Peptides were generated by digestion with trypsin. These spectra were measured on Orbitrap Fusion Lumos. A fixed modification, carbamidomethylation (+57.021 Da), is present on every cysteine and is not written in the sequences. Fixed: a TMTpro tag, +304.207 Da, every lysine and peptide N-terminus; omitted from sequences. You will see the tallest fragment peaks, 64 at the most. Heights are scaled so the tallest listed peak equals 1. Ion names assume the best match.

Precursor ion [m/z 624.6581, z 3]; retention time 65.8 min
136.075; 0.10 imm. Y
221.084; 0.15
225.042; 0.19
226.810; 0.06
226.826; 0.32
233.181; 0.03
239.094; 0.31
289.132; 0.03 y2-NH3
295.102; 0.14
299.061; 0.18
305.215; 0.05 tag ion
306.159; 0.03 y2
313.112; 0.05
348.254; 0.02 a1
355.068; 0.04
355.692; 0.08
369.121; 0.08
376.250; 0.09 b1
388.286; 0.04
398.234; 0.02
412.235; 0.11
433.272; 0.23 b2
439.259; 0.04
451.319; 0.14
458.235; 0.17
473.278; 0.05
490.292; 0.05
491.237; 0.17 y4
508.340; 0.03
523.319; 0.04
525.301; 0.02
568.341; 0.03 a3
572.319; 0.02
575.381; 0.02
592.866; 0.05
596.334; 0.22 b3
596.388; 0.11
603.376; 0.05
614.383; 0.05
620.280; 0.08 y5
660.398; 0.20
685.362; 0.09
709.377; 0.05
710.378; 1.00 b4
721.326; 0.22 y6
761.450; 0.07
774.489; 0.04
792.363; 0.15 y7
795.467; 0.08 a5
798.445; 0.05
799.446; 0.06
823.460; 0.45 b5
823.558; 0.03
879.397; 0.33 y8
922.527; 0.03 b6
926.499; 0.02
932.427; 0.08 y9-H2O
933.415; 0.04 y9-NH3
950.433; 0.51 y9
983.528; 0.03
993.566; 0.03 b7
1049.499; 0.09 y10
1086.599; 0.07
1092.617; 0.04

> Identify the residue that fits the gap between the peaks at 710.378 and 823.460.
Delta = 113.082; match: leucine or isoleucine (L/I) (residue mass 113.084).

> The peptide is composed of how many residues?
Length: 15 residues.

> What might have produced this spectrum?
1. AGYNLVASATEGQMR, 99%
Likely co-fragmented peptide: QGLGLNGQINIPEGR [z=3] - y4 458.235, b2 490.292, b3 603.376, b4 660.398, y6 685.362, y7 798.445, y8 926.499, y9 983.528